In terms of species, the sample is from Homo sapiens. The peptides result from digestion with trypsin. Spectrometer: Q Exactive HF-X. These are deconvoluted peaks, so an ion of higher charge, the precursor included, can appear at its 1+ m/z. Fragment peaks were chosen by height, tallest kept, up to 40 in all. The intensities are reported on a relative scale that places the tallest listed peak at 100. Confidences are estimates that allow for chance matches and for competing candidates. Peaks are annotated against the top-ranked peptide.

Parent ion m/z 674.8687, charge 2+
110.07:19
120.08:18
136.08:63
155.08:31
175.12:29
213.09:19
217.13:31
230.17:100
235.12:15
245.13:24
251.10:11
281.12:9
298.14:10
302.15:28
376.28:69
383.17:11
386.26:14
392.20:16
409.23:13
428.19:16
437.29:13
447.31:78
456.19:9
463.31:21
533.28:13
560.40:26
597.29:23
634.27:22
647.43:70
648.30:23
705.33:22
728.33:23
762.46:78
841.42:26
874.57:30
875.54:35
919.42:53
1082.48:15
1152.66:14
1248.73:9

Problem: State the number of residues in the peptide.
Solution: Number of residues: 11.

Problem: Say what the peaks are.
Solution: 376.28 y(1); 447.31 y(2); 560.40 y(3); 647.43 y(4); 762.46 y(5); 875.54 y(6); 456.19 b(5)-H2O; 302.15 int(GPF); 120.08 imm F; 230.17 tag ion

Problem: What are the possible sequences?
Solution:
  GDGPFLDSLAK(+229.16)	0.99

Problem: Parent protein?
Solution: Arpin (ARPIN, Q7Z6K5), residues 164 to 174.

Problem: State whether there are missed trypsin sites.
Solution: It has none.

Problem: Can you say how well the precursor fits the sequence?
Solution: The expected m/z is 674.8691, making the error -0.6 ppm.

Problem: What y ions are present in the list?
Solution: y1, y2, y3, y4, y5 and y6.